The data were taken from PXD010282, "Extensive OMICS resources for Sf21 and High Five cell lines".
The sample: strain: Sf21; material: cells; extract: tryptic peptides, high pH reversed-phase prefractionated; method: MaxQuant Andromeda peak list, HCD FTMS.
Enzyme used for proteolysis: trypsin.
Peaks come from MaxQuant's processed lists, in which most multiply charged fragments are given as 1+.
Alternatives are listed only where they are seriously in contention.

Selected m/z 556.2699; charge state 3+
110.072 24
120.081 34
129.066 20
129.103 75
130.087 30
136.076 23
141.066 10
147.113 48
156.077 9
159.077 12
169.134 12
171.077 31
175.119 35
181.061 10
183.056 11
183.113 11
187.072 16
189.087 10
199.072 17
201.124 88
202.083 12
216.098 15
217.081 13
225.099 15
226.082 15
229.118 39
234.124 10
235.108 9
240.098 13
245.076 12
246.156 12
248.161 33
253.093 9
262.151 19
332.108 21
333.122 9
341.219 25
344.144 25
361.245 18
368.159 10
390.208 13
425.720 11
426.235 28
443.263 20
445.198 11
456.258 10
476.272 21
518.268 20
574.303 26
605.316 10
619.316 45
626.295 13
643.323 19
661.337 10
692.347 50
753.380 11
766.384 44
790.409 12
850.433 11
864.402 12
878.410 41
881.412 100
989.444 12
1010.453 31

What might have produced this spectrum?
KLSNMSQGESEDLTK 99%

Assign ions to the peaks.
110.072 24 ?
120.081 34 ?
129.066 20 ?
129.103 75 y1-H2O+
130.087 30 y1-NH3+
136.076 23 ?
141.066 10 ?
147.113 48 y1+
156.077 9 ?
159.077 12 ?
169.134 12 ?
171.077 31 ?
175.119 35 ?
181.061 10 ?
183.056 11 ?
183.113 11 ?
187.072 16 ?
189.087 10 ?
199.072 17 ?
201.124 88 ?
202.083 12 ?
216.098 15 ?
217.081 13 ?
225.099 15 ?
226.082 15 ?
229.118 39 ?
234.124 10 ?
235.108 9 ?
240.098 13 ?
245.076 12 ?
246.156 12 ?
248.161 33 y2+
253.093 9 ?
262.151 19 ?
332.108 21 int(SED)
333.122 9 int(SNM)
341.219 25 ?
344.144 25 ?
361.245 18 y3+
368.159 10 ?
390.208 13 ?
425.720 11 ?
426.235 28 b4-NH3+
443.263 20 b4+
445.198 11 ?
456.258 10 ?
476.272 21 y4+
518.268 20 ?
574.303 26 b5+
605.316 10 y5+
619.316 45 ?
626.295 13 ?
643.323 19 b6-H2O+
661.337 10 b6+
692.347 50 y6+
753.380 11 ?
766.384 44 ?
790.409 12 ?
850.433 11 ?
864.402 12 ?
878.410 41 y8+
881.412 100 ?
989.444 12 y9-NH3+
1010.453 31 ?

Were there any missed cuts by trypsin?
1 missed, following K1.